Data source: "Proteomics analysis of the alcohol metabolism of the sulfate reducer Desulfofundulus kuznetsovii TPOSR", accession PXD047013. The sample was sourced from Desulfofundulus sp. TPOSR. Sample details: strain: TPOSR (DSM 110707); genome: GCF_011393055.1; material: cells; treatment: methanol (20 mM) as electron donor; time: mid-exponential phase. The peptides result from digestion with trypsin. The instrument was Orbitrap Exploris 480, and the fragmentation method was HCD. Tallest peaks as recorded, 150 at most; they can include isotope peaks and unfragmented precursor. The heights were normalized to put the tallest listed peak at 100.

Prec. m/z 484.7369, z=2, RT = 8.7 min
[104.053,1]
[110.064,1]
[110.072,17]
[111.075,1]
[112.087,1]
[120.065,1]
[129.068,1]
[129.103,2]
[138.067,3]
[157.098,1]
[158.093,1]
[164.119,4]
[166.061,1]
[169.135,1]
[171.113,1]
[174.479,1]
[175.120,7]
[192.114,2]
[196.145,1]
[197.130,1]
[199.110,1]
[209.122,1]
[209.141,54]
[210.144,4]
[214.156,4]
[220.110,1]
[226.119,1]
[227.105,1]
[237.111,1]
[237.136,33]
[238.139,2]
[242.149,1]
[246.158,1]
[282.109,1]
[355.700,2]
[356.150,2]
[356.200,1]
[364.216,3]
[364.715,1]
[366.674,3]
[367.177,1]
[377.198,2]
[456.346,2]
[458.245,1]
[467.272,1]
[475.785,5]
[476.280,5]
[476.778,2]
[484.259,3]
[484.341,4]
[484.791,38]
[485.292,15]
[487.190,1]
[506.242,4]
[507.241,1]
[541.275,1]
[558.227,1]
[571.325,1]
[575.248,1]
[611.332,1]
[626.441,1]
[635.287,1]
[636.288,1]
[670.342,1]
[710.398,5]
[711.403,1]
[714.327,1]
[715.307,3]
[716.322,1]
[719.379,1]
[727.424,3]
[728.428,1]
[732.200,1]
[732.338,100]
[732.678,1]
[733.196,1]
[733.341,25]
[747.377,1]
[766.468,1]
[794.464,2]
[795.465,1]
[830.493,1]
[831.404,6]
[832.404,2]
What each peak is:
ion	m/z
y1 +R	175.120
y2 +A	246.158
y3 +M	377.198
y4 +E	506.242
y5 +E	635.287
y6 +P	732.338
y6++	366.674
y7 +V	831.404
b2 +HV	237.136
y1-NH3	158.093
y6-H2O	714.327
y6-NH3	715.307
a2	209.141
int. VP-CO	169.135
int. VP	197.130
int. PE-CO	199.110
int. PE	227.105
int. PEEM	487.190
int. PEEMA	558.227
imm(M)	104.053
imm(H)	110.072
imm(R-NH3)	112.087
imm(H) isotope	111.075
a2 isotope	210.144
b2 isotope	238.139
y6++ isotope	367.177
y4 isotope	507.241
y5 isotope	636.288
y6 isotope	733.341
y7 isotope	832.404
Hits:
1) HVPEEMAR [99%]
Modified residues: none
Explained intensity: 68%
Bond coverage: 7 of 7
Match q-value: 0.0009
Precursor neutral mass: 967.459 Da
Stretches of unproven order: none